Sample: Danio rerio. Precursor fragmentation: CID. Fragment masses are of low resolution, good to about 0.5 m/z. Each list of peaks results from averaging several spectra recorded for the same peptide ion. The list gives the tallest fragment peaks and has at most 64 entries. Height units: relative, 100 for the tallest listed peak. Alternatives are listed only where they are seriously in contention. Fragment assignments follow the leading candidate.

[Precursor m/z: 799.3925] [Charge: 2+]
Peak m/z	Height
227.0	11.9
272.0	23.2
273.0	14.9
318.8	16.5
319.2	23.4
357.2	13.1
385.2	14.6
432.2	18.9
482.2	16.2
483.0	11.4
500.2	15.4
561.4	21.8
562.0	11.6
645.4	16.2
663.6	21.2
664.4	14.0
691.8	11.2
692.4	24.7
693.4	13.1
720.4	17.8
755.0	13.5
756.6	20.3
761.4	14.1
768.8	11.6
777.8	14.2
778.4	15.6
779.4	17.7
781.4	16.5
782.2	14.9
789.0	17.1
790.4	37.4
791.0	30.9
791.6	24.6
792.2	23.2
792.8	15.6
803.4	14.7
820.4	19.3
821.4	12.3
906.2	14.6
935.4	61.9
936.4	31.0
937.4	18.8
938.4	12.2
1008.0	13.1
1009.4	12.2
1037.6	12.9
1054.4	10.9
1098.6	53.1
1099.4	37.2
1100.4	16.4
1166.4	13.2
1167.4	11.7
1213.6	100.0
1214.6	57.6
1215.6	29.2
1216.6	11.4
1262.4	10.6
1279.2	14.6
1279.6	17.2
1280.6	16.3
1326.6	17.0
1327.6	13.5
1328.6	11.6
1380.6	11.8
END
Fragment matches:
319.2: y(3)+
432.2: y(4)+
561.4: y(5)+
692.4: y(6)+
820.4: y(7)+
935.4: y(8)+
1098.6: y(9)+
1213.6: y(10)+
1326.6: y(11)+
720.4: y(12)++
272.0: b(3)+
385.2: b(4)+
500.2: b(5)+
778.4: b(7)+
1037.6: b(9)+
1166.4: b(10)+
1279.6: b(11)+
1380.6: b(12)+
803.4: y(7)-NH3+
482.2: b(5)-H2O+
645.4: b(6)-H2O+
357.2: a(4)+
790.4: precursor-H2O++
693.4: y(6)+ isotope
821.4: y(7)+ isotope
936.4: y(8)+ isotope
1099.4: y(9)+ isotope
1167.4: b(10)+ isotope
1214.6: y(10)+ isotope
1280.6: b(11)+ isotope
1327.6: y(11)+ isotope
Putative peptide: TGLIDYDQMELTAK
Conf.: very high, 99%
PTMs: none
Intensity explained: 60%
Backbone bonds with an ion: 11 of 13
Order not fixed by the main ion series: T1-G2, A13-K14